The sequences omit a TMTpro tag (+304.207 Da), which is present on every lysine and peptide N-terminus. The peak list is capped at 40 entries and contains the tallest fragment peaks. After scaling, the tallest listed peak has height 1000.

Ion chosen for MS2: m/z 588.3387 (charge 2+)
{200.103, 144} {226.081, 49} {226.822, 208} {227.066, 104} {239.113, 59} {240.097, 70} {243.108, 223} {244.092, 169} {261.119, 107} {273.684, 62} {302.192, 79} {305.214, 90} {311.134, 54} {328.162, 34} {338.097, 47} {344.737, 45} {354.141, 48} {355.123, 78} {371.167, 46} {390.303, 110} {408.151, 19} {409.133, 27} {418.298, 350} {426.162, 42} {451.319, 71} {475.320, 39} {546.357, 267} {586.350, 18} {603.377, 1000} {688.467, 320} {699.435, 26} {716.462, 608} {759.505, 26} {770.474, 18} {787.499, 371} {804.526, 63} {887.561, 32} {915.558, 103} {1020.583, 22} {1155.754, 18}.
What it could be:
1. LQGIAQQN: 0.99
PTMs: only the fixed ones | Formula: C44[13C]7H87N13[15N]2O16 | Calculated mass: 1174.6631 Da | Error: -0.2 ppm | Matched intensity: 77% | Bond coverage: 6 of 7 | Neutral mass: 1174.663 Da | Cleavage: one end was not made by the enzyme | Order taken from the database: Q7-N8
Peaks accounted for: 261.119 y2; 418.298 b1; 546.357 b2; 603.377 b3; 716.462 b4; 787.499 b5; 915.558 b6; 243.108 y2-18; 244.092 y2-17; 371.167 y3-18; 586.350 b3-17; 699.435 b4-17; 770.474 b5-17; 390.303 a1; 688.467 a4; 759.505 a5; 887.561 a6; 200.103 int. AQ; 328.162 int. AQQ; 305.214 intact tag

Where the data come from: Peptides were produced with trypsin as the protease. Note that the instrument was Orbitrap Fusion Lumos.